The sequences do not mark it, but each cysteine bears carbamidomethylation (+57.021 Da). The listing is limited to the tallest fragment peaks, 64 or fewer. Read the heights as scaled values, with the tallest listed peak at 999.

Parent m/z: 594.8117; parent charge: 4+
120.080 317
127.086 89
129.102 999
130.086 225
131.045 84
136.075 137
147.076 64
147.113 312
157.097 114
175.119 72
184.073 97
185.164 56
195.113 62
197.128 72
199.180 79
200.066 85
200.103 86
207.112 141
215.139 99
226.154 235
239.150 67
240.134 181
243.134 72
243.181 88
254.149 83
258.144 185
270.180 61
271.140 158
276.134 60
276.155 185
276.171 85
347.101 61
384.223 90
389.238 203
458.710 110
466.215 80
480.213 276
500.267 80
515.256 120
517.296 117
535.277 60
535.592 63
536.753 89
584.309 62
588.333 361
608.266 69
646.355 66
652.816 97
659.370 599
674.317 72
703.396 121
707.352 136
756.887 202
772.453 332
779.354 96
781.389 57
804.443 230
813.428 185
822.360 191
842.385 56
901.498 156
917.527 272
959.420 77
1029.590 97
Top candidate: [Carbamyl]-SSFKDVDHLFQKELAAQLEK (almost certain)
Modified residues: carbamylation on the N-terminus
Calculated monoisotopic mass: 2375.2121 Da
Precursor error: +2.3 ppm
Matched intensity: 61%
Backbone bonds with an ion: 14 of 19
Species: Homo sapiens
Neutral mass: 2375.218 Da
Order taken from the database: S2-D5, V6-D7, F10-Q11
Annotation:
- 147.113: y1
- 276.155: y2
- 389.238: y3
- 517.296: y4
- 588.333: y5
- 659.370: y6
- 772.453: y7
- 901.498: y8
- 1029.590: y9
- 131.045: b1
- 608.266: b5
- 822.360: b7
- 959.420: b8
- 480.213: b8^2
- 536.753: b9^2
- 674.317: b11^2
- 535.592: b13^3
- 129.102: y1-18
- 130.086: y1-17
- 258.144: y2-18
- 500.267: y4-17
- 200.066: b2-18
- 200.103: AQ internal
- 215.139: EL-28 internal
- 243.134: EL internal
- 271.140: AAQ internal
- 276.134: FQ internal
- 276.171: FK internal
- 384.223: LAAQ internal
- 120.080: immonium F

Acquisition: Species of origin: Homo sapiens. Conditions of this sample: clinical group: histologically normal; time: fetal; material: testis; extract: basic reversed-phase peptide fractionation; method: basic reversed-phase fractionation, LTQ Orbitrap Elite; fraction: 11. Proteolysis: trypsin. Fragmentation used: HCD.